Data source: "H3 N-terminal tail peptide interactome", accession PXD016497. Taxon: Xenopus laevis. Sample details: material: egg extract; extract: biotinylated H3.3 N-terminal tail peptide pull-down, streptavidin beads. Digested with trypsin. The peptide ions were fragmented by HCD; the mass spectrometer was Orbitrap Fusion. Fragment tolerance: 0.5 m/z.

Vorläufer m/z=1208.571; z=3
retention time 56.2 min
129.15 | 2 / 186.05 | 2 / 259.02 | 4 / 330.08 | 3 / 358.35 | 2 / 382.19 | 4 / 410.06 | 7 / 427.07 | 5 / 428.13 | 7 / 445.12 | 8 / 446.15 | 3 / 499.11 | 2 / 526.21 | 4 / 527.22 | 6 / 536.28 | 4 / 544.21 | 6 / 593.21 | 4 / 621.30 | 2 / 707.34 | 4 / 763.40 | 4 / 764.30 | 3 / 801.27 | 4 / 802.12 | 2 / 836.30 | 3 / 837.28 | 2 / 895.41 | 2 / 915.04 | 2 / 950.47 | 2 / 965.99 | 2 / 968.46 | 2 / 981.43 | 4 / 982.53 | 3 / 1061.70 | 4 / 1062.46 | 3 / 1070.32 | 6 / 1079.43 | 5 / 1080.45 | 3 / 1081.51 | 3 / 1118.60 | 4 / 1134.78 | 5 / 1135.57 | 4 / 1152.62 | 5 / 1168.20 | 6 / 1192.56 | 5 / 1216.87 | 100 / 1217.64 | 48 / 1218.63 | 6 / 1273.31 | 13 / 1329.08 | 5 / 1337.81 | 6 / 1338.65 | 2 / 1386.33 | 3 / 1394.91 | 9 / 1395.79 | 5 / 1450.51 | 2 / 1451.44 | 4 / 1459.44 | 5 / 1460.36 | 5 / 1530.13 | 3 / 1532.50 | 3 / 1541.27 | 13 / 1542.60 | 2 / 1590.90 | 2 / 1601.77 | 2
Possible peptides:
  SGNADVYENEIPGGQYTNLHFQAHSMGLGNKFK (near certain)
Mods: none
Chemical formula: C159H235N45O51S
Calculated mass: 3622.6899 Da
Intensity explained: 57%
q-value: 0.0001
Neutral mass: 3622.691 Da
Fragment ions:
536.28	y4
593.21	y5 +G
763.40	y7 +GL
382.19	y7++
981.43	y9 +SM
1118.60	y10 +H
1168.20	y21++
1216.87	y22++ +P
1273.31	y23++ +I
1337.81	y24++ +E
1394.91	y25++ +N
259.02	b3 +SGN
330.08	b4 +A
445.12	b5 +D
544.21	b6 +V
707.34	b7 +Y
836.30	b8 +E
950.47	b9 +N
1079.43	b10 +E
1192.56	b11 +I
129.15	y1-H2O
427.07	b5-H2O
428.13	b5-NH3
526.21	b6-H2O
527.22	b6-NH3
446.15	b5 iso1
837.28	b8 iso1
982.53	y9 iso1